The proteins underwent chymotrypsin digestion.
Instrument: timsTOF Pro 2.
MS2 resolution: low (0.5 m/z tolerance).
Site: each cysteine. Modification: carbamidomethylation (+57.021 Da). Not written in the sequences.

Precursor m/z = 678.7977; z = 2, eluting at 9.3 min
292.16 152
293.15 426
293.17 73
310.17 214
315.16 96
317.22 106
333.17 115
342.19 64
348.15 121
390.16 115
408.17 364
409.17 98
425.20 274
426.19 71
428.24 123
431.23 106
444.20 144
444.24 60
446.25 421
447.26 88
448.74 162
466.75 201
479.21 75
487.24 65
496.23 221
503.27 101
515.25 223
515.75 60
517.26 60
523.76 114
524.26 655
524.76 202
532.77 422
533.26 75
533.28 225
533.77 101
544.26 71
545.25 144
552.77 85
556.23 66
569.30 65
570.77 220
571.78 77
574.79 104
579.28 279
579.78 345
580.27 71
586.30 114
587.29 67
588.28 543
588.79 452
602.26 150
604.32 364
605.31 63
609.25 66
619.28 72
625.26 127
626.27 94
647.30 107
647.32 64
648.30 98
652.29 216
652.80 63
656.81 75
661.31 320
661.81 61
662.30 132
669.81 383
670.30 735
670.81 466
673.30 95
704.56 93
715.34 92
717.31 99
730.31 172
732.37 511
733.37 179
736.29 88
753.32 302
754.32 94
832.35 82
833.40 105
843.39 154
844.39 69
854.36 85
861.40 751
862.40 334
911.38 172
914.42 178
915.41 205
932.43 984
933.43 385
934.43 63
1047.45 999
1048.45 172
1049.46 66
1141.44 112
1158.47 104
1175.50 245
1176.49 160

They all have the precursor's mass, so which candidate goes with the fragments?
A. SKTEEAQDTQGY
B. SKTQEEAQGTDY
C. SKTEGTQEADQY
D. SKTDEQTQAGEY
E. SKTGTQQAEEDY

C, sequence SKTEGTQEADQY.

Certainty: firm
Annotated peaks:
mz,ion
310.17,y2
425.20,y3
496.23,y4
625.26,y5
753.32,y6
854.36,y7
911.38,y8
1141.44,y10
317.22,b3
446.25,b4
503.27,b5
604.32,b6
732.37,b7
861.40,b8
932.43,b9
1047.45,b10
524.26,b10(2+)
1175.50,b11
588.28,b11(2+)
292.16,y2-H2O
408.17,y3-NH3
479.21,y4-NH3
736.29,y6-NH3
428.24,b4-H2O
586.30,b6-H2O
715.34,b7-NH3
843.39,b8-H2O
914.42,b9-H2O
915.41,b9-NH3
1158.47,b11-NH3
669.81,precursor-H2O(2+)
409.17,y3-NH3+i
426.19,y3+i
447.26,b4+i
605.31,b6+i
733.37,b7+i
754.32,y6+i
862.40,b8+i
933.43,b9+i
1048.45,b10+i
1176.49,b11+i